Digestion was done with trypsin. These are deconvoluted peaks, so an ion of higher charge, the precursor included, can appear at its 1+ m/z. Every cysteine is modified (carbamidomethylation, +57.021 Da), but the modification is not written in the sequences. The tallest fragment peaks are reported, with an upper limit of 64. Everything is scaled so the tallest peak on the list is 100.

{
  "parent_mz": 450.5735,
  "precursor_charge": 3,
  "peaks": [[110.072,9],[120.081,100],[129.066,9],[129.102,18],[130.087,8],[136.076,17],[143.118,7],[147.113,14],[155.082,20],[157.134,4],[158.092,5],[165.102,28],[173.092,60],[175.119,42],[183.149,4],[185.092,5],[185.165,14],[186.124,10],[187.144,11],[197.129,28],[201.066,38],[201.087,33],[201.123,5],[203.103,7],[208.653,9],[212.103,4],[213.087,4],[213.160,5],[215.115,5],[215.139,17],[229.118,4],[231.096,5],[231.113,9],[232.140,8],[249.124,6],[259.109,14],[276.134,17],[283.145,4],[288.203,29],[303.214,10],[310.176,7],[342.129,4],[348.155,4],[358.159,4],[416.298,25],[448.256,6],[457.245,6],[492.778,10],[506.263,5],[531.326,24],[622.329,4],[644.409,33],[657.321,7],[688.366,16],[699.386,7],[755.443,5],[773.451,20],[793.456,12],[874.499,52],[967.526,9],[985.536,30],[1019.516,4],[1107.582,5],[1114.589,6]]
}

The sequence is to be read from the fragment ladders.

The precursor has m/z 450.5735 and charge 3+, which gives a neutral mass of 1348.699 Da.

y ions in order from the C-terminus, measured from water plus a proton (19.018):
y1 175.119: +156.101 = R
y2 303.214: +128.095 = K
y3 416.298: +113.084 = L/I
y4 531.326: +115.028 = D
y5 644.409: +113.083 = L/I
y6 773.451: +129.042 = E
y7 874.499: +101.048 = T
From the final y ion to the full peptide (MH+): 475.21 = residues left unassigned

The b ladder begins at 1.007 (a proton) and is read from the N-terminus:
b2 201.087: +200.080 = tentatively A + E, order unknown
b3 348.155: +147.068 = F

Across the two ladders, b 348.155 to the complement of y 874.499: 128.06 = Q

Putting the steps together: <gap 200.080>FQTELDLKR. This is not a full sequence. Each L may be isoleucine.

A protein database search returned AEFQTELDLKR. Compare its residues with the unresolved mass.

The gap of 200.080 is AE, calculated 200.080.
Peptide mass: 1348.699 Da (calculated).

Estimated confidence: 99%
Peak annotations: 120.081 -> immonium F, 158.092 -> y1-NH3, 173.092 -> a2, 175.119 -> y1, 201.087 -> b2, 201.123 -> int(LD-CO), 203.103 -> int(TE-CO), 208.653 -> y3 2+, 213.087 -> int(TE-H2O), 229.118 -> int(LD), 231.096 -> int(TE), 276.134 -> int(FQ), 303.214 -> y2, 348.155 -> b3, 358.159 -> int(ELD), 416.298 -> y3, 492.778 -> y8-H2O 2+, 531.326 -> y4, 644.409 -> y5, 755.443 -> y6-H2O, 773.451 -> y6, 874.499 -> y7, 985.536 -> y8-NH3